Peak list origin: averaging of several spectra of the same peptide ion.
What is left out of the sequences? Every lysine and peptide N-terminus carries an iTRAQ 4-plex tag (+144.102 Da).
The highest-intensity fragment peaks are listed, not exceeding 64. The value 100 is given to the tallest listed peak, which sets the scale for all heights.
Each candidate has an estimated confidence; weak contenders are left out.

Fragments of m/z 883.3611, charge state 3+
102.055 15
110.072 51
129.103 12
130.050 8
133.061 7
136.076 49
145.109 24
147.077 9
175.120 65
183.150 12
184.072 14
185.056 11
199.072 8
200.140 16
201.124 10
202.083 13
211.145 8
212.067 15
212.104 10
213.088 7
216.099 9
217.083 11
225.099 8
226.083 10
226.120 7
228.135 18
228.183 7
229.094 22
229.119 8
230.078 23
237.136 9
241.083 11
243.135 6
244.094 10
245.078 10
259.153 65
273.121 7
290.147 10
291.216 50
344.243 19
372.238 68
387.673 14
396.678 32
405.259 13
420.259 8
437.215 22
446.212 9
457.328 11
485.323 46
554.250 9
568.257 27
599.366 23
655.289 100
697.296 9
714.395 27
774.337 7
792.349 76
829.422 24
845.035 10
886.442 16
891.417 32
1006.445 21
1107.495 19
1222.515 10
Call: NILNDDGSS(ph)DGNDTDVHSMFDR
Certainty: 0.55
Alternatives: NILNDDGS(ph)SDGNDTDVHSMFDR (0.45)
Assignments under the best match:
102.055 15 n/a
110.072 51 immonium H
129.103 12 n/a
130.050 8 n/a
133.061 7 n/a
136.076 49 n/a
145.109 24 cleaved tag
147.077 9 n/a
175.120 65 y1
183.150 12 n/a
184.072 14 n/a
185.056 11 n/a
199.072 8 internal DT-H2O
200.140 16 internal LN-CO
201.124 10 n/a
202.083 13 internal ND-CO
211.145 8 n/a
212.067 15 n/a
212.104 10 n/a
213.088 7 n/a
216.099 9 n/a
217.083 11 internal DT
225.099 8 internal HS
226.083 10 n/a
226.120 7 n/a
228.135 18 internal LN
228.183 7 n/a
229.094 22 n/a
229.119 8 n/a
230.078 23 internal ND
237.136 9 internal VH
241.083 11 n/a
243.135 6 n/a
244.094 10 n/a
245.078 10 n/a
259.153 65 b1
273.121 7 y2-NH3
290.147 10 y2
291.216 50 n/a
344.243 19 a2
372.238 68 b2
387.673 14 y6-H2O++
396.678 32 y6++
405.259 13 n/a
420.259 8 n/a
437.215 22 y3
446.212 9 y7++
457.328 11 a3
485.323 46 b3
554.250 9 y9++
568.257 27 y4
599.366 23 b4
655.289 100 y5
697.296 9 y12++
714.395 27 b5
774.337 7 y6-H2O
792.349 76 y6
829.422 24 b6
845.035 10 n/a
886.442 16 b7
891.417 32 y7
1006.445 21 y8
1107.495 19 y9
1222.515 10 y10

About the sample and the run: The sample under study is from Plasmodium falciparum. Spectra were acquired by HCD fragmentation.